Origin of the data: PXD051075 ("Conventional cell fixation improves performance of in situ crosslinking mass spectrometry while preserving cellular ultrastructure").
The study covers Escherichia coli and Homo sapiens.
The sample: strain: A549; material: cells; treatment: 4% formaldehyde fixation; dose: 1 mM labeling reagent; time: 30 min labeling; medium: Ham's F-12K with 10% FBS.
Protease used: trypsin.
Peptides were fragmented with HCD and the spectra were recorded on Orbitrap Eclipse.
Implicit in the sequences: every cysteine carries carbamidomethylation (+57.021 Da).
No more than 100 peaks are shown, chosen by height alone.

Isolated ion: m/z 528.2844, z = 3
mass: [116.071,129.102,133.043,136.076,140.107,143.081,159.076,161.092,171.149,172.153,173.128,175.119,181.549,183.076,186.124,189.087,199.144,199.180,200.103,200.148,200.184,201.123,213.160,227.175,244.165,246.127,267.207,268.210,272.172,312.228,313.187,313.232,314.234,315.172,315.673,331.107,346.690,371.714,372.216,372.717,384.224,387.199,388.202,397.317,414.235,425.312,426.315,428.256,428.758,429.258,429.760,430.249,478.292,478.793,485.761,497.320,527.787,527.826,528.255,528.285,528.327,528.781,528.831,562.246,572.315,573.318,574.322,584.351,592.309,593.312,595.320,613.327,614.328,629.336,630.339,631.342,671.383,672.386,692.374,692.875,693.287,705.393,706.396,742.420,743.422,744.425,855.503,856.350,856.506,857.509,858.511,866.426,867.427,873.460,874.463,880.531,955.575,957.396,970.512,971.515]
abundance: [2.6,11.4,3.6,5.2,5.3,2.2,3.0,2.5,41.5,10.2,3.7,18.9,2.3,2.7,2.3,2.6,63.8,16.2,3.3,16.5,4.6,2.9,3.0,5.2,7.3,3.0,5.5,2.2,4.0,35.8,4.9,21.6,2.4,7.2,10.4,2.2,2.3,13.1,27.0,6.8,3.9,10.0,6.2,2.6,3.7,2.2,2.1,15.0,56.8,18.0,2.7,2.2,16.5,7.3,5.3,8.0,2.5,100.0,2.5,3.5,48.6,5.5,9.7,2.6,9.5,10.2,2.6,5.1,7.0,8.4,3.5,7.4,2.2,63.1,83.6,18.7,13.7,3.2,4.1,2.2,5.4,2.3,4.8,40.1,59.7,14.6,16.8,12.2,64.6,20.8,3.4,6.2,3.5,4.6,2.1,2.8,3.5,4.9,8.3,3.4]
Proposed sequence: AQK[Propionyl]QTPMASSPRPK
P(correct): 0.90
PTMs: propionylation on K3 | Elemental formula: C67H115N21O21S | Monoisotopic mass: 1581.8297 Da | Error: +1.0 ppm
Fragment assignments: 244.165 (y2) | 497.320 (y4) | 584.351 (y5) | 671.383 (y6) | 742.420 (y7) | 371.714 (y7 2+) | 873.460 (y8) | 970.512 (y9) | 485.761 (y9 2+) | 692.374 (y12 2+) | 200.103 (b2) | 384.224 (b3) | 613.327 (b5) | 129.102 (y1-H2O) | 183.076 (b2-NH3) | 595.320 (b5-H2O) | 346.690 (b6-H2O 2+) | 528.285 (precursor 3+) | 614.328 (b5 M+1) | 672.386 (y6 M+1) | 692.875 (y12 2+ M+1) | 874.463 (y8 M+1) | 971.515 (y9 M+1)